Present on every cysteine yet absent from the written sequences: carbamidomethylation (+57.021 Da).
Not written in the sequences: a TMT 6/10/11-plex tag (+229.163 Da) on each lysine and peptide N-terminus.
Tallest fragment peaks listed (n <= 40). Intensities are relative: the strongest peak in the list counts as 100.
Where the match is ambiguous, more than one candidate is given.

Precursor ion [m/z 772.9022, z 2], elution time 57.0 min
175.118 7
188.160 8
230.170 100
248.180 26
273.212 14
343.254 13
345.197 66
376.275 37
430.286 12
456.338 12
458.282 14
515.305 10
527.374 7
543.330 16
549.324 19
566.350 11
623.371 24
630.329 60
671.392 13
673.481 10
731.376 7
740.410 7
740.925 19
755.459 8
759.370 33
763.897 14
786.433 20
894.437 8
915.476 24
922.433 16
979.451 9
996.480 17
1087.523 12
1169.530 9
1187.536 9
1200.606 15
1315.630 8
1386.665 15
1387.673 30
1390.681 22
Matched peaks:
y1+	376.275
y2+	566.350
y3+	623.371
y4+	786.433
y5+	915.476
y7+	1087.523
y8+	1200.606
b1+	345.197
b2+	458.282
b3+	515.305
b4+	630.329
b5+	759.370
b6+	922.433
b7+	979.451
b8+	1169.530
y2-NH3+	549.324
a2+	430.286
a5+	731.376
a6+	894.437
precursor-H2O++	763.897
whole tag	230.170
Plausible peptides:
1. DLGDEYGW(kyn)K | highly likely, 90%
Elemental formula: C64[13C]8H107N13[15N]2O22
Calculated monoisotopic mass: 1543.7924 Da
Error: -1.7 ppm
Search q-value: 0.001
Order not fixed by the main ion series: none

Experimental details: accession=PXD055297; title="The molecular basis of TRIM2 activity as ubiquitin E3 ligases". The study's record names Homo sapiens and Mus musculus. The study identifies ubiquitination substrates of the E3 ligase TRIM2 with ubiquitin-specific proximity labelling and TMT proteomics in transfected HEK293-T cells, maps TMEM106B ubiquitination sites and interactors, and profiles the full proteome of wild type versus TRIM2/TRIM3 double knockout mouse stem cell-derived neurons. Proteolysis: trypsin. Ions fragmented via HCD.